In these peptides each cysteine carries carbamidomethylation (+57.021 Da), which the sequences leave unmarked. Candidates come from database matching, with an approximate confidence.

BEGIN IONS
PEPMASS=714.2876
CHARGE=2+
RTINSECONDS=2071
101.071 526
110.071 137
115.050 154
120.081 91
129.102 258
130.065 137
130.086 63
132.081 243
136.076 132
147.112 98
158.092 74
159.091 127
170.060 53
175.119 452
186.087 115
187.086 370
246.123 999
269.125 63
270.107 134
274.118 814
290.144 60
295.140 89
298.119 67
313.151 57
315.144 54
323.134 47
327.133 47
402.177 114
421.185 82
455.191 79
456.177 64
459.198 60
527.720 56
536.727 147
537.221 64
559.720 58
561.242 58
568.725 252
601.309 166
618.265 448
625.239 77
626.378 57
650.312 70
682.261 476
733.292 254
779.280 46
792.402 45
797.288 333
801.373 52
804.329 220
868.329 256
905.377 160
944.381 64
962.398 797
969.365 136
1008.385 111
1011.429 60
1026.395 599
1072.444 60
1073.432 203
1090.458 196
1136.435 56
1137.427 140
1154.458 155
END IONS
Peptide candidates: {"SWQGTADGGM(ox)MDR": "95%", "SWQGTADGGMM(ox)DR": "5%"}
Elemental formula: C56H86N18O22S2
Error: +0.1 ppm
Bond coverage: 10 of 12
Protein match: Scaffold attachment factor B1 (SAFB, Q15424)
Location: 832-844
Fragment annotation (first sequence): y1 = 175.119, y2 = 290.144, y3 = 421.185, y5 = 625.239, y6 = 682.261, y7 = 797.288, y8 = 868.329, y9 = 969.365, y10 = 1026.395, y11 = 1154.458, b2 = 274.118, b3 = 402.177, b4 = 459.198, y1-NH3 = 158.092, y5-CH4SO = 561.242, y6-CH4SO = 618.265, y7-CH4SO = 733.292, y7-H2O = 779.280, y8-CH4SO = 804.329, y9-CH4SO = 905.377, y10-CH4SO = 962.398, y10-H2O = 1008.385, y11-CH4SO = 1090.458, y11-H2O = 1136.435, y11-NH3 = 1137.427, y11-H2O^2 = 568.725, a2 = 246.123, internal-GG = 115.050, internal-QG = 186.087, internal-WQ = 315.144, Imm-Q = 101.071, Imm-W = 159.091

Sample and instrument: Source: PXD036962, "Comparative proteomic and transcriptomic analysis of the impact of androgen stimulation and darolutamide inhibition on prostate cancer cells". Sample organism: Homo sapiens. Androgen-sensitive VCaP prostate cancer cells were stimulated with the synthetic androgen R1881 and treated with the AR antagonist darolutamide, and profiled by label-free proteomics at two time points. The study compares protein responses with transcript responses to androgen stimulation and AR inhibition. Sample details: strain: VCaP; material: prostate cancer cell line. Proteolytic enzyme: trypsin. Recorded with HCD fragmentation (instrument: Q Exactive Plus).